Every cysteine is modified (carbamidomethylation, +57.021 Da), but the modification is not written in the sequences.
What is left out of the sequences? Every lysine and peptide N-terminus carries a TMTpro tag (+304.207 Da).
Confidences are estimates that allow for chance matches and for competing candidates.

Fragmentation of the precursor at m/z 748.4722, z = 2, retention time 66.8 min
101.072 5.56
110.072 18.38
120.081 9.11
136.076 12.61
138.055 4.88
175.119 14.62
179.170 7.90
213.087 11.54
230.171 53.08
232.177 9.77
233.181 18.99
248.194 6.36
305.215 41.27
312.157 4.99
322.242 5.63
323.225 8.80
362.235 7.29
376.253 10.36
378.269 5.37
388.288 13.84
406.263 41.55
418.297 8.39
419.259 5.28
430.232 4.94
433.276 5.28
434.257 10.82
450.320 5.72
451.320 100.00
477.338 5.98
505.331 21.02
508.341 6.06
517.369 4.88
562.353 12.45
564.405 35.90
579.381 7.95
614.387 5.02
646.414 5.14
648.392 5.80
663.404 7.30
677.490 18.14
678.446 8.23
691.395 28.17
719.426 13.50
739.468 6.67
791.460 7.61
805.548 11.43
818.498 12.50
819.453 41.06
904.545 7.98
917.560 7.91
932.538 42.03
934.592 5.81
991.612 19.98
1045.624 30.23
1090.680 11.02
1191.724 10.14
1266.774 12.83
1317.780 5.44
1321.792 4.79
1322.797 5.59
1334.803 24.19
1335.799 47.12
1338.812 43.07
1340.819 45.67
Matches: {"TVGEQLLK": "confident"}
PTMs: only the fixed ones | Elemental formula: C55[13C]14H120N12[15N]4O19 | Bond coverage: 7 of 7 | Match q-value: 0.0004 | Source protein: Guanine nucleotide exchange factor subunit RIC1 (RIC1, Q4ADV7) | Position in protein: 1141-1148 | Order not shown by the fragments: none
Fragment annotation:
451.320: y(1)
564.405: y(2)
677.490: y(3)
805.548: y(4)
934.592: y(5)
991.612: y(6)
1090.680: y(7)
406.263: b(1)
505.331: b(2)
562.353: b(3)
691.395: b(4)
819.453: b(5)
932.538: b(6)
1045.624: b(7)
917.560: y(5)-17
378.269: a(1)
477.338: a(2)
663.404: a(4)
791.460: a(5)
904.545: a(6)
739.468: p-18^2
101.072: immonium Q
305.215: whole tag

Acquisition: Recorded for this sample: organism: Homo sapiens; influenza A virus; strain: A549; material: cells; fraction: F14. The sample was digested using trypsin. Precursor fragmentation: HCD.